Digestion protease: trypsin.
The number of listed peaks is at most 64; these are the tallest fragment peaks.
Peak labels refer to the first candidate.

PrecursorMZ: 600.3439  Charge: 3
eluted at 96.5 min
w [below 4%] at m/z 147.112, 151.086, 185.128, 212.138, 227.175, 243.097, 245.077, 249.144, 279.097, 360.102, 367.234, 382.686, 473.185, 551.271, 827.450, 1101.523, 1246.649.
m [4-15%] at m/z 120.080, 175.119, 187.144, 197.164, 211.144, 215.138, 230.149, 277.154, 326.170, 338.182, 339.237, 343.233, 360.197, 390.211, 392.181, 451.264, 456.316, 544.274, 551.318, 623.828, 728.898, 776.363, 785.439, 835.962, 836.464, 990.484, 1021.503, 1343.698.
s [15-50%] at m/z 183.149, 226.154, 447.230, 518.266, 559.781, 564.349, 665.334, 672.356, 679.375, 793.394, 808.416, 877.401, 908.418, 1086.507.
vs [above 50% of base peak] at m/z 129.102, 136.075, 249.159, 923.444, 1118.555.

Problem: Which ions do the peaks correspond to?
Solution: 175.119 (y1 +R) | 360.197 (y3 +AN) | 447.230 (y4 +S) | 518.266 (y5 +A) | 665.334 (y6 +F) | 793.394 (y7 +Q) | 908.418 (y8 +D) | 1021.503 (y9 +I) | 1118.555 (y10 +P) | 559.781 (y10²⁺) | 1246.649 (y11 +K) | 623.828 (y11²⁺) | 1343.698 (y12 +P) | 672.356 (y12²⁺) | 728.898 (y13²⁺ +L) | 785.439 (y14²⁺ +L) | 835.962 (y15²⁺ +T) | 230.149 (b2 +KT) | 343.233 (b3 +L) | 456.316 (b4 +L) | 776.363 (y7-NH3) | 1101.523 (y10-NH3) | 551.271 (y10-NH3²⁺) | 827.450 (y15-NH3²⁺) | 212.138 (b2-H2O) | 326.170 (PID internal) | 339.237 (LPK internal) | 551.318 (PKPID internal) | 679.375 (PKPIDQ internal) | 120.080 (immonium F) | 836.464 (y15²⁺+i)

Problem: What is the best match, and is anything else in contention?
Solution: KTLLPKPIDQFASANR
Match confidence: secure

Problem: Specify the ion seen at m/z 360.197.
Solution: m/z 360.197: y3, the last 3 residues (ANR), charge 1+.